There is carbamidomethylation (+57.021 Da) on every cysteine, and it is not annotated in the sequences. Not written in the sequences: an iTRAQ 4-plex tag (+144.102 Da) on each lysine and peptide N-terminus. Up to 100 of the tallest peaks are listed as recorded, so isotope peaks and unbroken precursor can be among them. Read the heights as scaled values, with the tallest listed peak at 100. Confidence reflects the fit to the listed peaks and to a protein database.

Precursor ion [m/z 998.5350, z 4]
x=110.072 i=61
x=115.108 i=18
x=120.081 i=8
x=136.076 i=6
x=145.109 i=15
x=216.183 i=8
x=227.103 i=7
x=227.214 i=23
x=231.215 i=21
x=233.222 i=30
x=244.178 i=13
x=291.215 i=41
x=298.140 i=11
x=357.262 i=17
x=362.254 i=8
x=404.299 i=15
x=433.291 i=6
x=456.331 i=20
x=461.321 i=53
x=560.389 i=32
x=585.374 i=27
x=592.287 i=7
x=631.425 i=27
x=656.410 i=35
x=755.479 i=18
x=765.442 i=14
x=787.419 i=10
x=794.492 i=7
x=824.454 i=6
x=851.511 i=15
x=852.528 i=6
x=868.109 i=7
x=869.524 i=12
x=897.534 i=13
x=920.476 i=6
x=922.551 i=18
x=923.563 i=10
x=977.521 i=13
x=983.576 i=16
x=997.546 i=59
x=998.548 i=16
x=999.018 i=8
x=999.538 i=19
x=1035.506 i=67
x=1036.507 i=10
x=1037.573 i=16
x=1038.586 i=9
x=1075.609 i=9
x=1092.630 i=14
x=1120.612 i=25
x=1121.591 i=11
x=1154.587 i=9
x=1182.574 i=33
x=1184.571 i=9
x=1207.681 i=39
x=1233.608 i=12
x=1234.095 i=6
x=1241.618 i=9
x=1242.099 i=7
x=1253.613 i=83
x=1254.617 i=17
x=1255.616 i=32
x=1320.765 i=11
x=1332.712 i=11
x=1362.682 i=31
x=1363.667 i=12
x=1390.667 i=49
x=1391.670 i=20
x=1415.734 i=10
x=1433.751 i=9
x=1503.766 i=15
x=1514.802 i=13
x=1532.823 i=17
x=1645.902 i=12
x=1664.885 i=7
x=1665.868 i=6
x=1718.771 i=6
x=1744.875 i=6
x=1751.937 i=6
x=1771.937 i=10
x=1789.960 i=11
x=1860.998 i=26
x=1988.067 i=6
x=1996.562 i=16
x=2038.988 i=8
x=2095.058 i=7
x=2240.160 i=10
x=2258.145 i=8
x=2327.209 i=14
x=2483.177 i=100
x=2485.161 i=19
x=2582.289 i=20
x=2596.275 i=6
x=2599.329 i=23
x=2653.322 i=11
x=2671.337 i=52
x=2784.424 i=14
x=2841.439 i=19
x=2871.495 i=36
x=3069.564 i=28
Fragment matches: 291.215: y(1); 404.299: y(2); 461.321: y(3); 560.389: y(4); 631.425: y(5); 794.492: y(6); 851.511: y(7); 922.551: y(8); 1037.573: y(9); 1207.681: y(11); 1320.765: y(12); 1664.885: y(16); 1751.937: y(17); 2871.495: y(28); 244.178: b(1); 357.262: b(2); 456.331: b(3); 585.374: b(4); 656.410: b(5); 755.479: b(6); 869.524: b(7); 1332.712: b(11); 1433.751: b(12); 1532.823: b(13); 1645.902: b(14); 1789.960: b(16); 1860.998: b(17); 2240.160: b(20); 2327.209: b(21); 2671.337: b(25); 2784.424: b(26); 2841.439: b(27); 3069.564: b(29); 1415.734: b(12)-H2O; 1514.802: b(13)-H2O; 1771.937: b(16)-H2O; 2582.289: b(24)-H2O; 2653.322: b(25)-H2O; 216.183: a(1); 110.072: imm. H; 136.076: imm. Y; 145.109: tag ion; 115.108: reporter ion; 1038.586: y(9) isotope
Suggested sequence: VLVEAVNNHPDTVLSGALEHSGSEALGLDAGYAVGLK
Match confidence: 99%
Not ruled out: n/a
Calculated mass: 3990.0942 Da
Error: +4.2 ppm
Matched intensity: 46%
Backbone bonds with an ion: 28 of 36
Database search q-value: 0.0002
Source protein: 4-hydroxy-tetrahydrodipicolinate reductase (dapB, Q5F5Y7)
Position in protein: 18-54
Observed mass: 3990.111 Da
Residues the ladder does not order: N8-H9, P10-D11, S15-G16, L18-H20, G22-A25

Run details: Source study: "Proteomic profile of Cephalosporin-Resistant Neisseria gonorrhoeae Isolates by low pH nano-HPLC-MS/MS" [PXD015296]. Source organism: Neisseria gonorrhoeae. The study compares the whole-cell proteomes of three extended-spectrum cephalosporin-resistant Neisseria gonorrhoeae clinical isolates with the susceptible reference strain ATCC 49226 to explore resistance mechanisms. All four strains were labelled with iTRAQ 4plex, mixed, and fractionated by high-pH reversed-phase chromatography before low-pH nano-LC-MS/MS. Sample conditions: material: cells; medium: GC agar; time: 20 h growth; extract: whole-cell lysate, tryptic peptides; itraq channels: reference strain ATCC 49226 (114) and three cephalosporin-resistant clinical isolates (115, 116, 117). Protein digestion was performed with trypsin. MS/MS acquired on Q Exactive.